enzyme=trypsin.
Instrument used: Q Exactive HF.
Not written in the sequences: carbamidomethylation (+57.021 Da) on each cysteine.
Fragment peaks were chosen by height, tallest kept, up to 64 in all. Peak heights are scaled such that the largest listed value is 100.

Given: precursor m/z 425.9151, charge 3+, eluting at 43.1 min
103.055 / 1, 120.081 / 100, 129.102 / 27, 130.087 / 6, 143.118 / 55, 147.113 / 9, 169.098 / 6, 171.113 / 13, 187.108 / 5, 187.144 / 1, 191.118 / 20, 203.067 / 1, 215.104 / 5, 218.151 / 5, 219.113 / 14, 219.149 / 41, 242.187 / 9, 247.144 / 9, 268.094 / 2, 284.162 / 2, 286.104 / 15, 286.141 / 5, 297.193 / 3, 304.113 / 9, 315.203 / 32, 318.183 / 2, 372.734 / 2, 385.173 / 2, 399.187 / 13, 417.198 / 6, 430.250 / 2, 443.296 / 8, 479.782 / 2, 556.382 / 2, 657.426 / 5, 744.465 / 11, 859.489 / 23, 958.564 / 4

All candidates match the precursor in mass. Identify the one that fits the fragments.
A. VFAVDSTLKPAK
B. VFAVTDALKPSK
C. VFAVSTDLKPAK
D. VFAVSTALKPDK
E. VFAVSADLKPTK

The answer is A. Series b and y, matched ions: 14 for A, 7 for B, 11 for C, 7 for D and 7 for E.

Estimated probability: 99%
Labelled peaks: 147.113 y1; 218.151 y2; 315.203 y3; 443.296 y4; 556.382 y5; 657.426 y6; 744.465 y7; 372.734 y7²⁺; 859.489 y8; 430.250 y8²⁺; 958.564 y9; 479.782 y9²⁺; 247.144 b2; 318.183 b3; 129.102 y1-H2O; 130.087 y1-NH3; 297.193 y3-H2O; 219.149 a2; 143.118 int AV-CO; 169.098 int PA; 171.113 int AV; 187.108 int VD-CO; 191.118 int FA-CO; 203.067 int DS; 215.104 int VD; 219.113 int FA; 242.187 int LK; 286.104 int DST-H2O; 286.141 int AVD; 304.113 int DST; 417.198 int DSTL; 120.081 imm. F